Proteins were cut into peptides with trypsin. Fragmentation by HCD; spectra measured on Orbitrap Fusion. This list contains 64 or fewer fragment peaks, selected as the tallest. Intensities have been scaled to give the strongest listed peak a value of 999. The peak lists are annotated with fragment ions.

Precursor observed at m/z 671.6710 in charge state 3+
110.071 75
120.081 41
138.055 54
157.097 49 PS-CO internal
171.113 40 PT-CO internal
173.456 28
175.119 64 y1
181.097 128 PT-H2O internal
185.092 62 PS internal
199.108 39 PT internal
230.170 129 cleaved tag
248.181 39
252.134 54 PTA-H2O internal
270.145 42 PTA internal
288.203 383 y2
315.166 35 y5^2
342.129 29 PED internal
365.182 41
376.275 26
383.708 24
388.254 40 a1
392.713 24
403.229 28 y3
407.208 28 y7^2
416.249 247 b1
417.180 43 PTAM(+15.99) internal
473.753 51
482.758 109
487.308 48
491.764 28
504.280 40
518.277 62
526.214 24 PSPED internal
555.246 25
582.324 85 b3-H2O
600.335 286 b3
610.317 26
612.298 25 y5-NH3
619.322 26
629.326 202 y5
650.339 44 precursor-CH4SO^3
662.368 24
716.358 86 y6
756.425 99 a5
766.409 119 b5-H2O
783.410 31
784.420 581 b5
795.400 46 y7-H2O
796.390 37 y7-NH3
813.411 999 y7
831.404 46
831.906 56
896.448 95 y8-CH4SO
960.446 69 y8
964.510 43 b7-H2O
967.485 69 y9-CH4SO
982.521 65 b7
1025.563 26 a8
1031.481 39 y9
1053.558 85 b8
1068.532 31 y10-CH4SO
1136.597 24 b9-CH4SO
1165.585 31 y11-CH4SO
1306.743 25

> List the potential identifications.
(+229.16)-WPSPSPTAM(+15.99)PSPEDLR [99%]

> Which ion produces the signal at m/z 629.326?
That peak, m/z 629.326, is y5: the last 5 residues (PEDLR), charge 1+.

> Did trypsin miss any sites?
Zero missed sites.

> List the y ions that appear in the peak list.
y1, y2, y3, y5, y6, y7, y8 and y9.